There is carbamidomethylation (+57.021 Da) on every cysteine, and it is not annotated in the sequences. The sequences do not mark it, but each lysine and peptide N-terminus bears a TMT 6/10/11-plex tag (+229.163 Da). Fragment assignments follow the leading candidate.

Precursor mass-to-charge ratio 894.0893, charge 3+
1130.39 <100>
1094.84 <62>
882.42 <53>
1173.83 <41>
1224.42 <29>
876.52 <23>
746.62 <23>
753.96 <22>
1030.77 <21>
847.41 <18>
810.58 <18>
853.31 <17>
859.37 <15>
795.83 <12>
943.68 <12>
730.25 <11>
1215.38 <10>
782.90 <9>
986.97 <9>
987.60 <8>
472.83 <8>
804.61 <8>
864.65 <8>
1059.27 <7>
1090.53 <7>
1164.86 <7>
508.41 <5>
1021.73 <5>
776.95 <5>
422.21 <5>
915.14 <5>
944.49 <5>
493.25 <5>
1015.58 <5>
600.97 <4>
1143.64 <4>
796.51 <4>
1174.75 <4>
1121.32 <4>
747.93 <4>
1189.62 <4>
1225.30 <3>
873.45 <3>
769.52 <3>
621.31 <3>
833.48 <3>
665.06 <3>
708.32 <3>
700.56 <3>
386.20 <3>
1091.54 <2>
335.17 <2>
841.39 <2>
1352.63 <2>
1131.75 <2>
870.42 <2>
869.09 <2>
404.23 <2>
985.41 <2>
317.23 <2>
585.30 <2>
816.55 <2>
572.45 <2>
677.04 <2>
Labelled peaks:
- y3, 335.17
- y4, 422.21
- y5, 493.25
- y7, 621.31
- y8, 708.32
- y12, 1090.53
- y13, 1189.62
- y14, 1352.63
- y16^2, 769.52
- y17^2, 833.48
- b4, 585.30
- b6, 873.45
- b7^2, 472.83
- b8, 1015.58
- b9, 1143.64
- b12^2, 746.62
- b13^2, 795.83
- b14^2, 864.65
- b15^2, 915.14
- b16^2, 943.68
- b17^2, 986.97
- b18^2, 1030.77
- b19^2, 1059.27
- b20^2, 1094.84
- b21^2, 1130.39
- b22^2, 1173.83
- b23^2, 1224.42
- y12 isotope, 1091.54
Proposed peptides:
  AVANCQAAQGQYVHTGSSGAASTQS (99%)
PTMs: only the fixed ones | Mass error: -1.8 ppm | Bonds covered: 18 of 24 | Protein's organism: Rattus norvegicus | Cleavage: one end was not made by the enzyme | Order taken from the database: A1-N4, C5-Q6, G10-Q11, Q24-S25

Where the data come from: Source species: Rattus norvegicus. Conditions of this sample: strain: Han Wistar (RjHan:WI); time: 12 weeks on diet; diet: CDAA and CSAA animals mixed in one TMT plex. Protease used: trypsin. Fragmentation: CID; instrument: Orbitrap Fusion Lumos. MS2 resolution: low (0.5 m/z tolerance).